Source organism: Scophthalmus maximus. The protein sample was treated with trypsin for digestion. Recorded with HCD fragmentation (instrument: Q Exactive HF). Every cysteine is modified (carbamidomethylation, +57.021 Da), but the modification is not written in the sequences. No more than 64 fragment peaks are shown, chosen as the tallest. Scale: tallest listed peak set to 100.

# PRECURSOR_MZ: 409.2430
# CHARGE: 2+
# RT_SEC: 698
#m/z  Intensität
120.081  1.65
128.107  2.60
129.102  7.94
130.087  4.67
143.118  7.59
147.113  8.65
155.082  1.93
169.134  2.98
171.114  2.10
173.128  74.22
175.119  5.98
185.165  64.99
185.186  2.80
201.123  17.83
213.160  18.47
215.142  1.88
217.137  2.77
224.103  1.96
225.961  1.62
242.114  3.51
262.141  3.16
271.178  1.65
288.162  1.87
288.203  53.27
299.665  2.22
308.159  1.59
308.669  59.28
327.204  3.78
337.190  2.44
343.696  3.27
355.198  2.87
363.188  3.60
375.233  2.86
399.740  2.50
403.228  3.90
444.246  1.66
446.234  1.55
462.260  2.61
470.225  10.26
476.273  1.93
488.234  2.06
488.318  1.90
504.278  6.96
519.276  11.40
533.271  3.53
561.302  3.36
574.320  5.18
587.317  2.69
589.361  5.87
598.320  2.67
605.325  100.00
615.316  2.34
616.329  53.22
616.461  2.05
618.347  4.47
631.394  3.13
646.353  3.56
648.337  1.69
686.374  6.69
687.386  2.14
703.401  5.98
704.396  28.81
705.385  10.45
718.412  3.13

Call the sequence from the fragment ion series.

The precursor at m/z 409.2430 with charge 2+ has a neutral mass of 816.471 Da.

y fragments, read from the C-terminus, starting with one water and one proton (19.018):
y1 175.119: +156.101 = R
y2 288.203: +113.084 = L/I
y3 403.228: +115.025 = D
y4 504.278: +101.050 = T
y5 605.325: +101.047 = T
y6 704.396: +99.071 = V
Final y -> MH+: 113.08 = L/I

Result: IVTTDIR, 816.471 Da (calculated). The mass differences alone cannot distinguish L from I.

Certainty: strong
Also possible: IVTTDLR [very weak]
What each peak is for the leading candidate: 173.128 internal VT-CO; 175.119 y1; 185.165 a2; 201.123 internal VT; 213.160 b2; 271.178 y2-NH3; 288.203 y2; 343.696 y6-H2O++; 403.228 y3; 504.278 y4; 587.317 y5-H2O; 605.325 y5; 704.396 y6